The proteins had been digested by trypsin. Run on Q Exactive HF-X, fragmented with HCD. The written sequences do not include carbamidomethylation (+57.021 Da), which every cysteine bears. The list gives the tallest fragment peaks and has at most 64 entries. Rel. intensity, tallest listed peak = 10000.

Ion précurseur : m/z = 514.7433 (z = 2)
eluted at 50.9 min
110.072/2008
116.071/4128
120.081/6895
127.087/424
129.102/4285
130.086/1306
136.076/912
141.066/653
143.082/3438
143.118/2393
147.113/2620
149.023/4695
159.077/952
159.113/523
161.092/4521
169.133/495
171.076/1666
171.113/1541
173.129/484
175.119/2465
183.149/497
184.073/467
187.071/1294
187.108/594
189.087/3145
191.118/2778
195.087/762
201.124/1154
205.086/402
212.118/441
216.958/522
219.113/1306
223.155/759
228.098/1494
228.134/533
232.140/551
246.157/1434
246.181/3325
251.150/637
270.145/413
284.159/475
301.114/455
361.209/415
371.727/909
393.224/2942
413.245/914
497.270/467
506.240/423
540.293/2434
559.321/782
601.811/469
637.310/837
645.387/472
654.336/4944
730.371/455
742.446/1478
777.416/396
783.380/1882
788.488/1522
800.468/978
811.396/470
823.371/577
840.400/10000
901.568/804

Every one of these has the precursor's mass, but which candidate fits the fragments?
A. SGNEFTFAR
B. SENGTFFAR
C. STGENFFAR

Candidate C, STGENFFAR.

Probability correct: 99%
Ions assigned:
  120.081 imm F
  141.066 TG-H2O internal
  159.077 TG internal
  161.092 a2+
  171.076 b2-H2O+
  175.119 y1+
  187.071 GE internal
  189.087 b2+
  191.118 FA-CO internal
  219.113 FA internal
  228.098 b3-H2O+
  246.157 y2+
  301.114 GEN internal
  393.224 y3+
  540.293 y4+
  637.310 y5-NH3+
  654.336 y5+
  783.380 y6+
  823.371 y7-NH3+
  840.400 y7+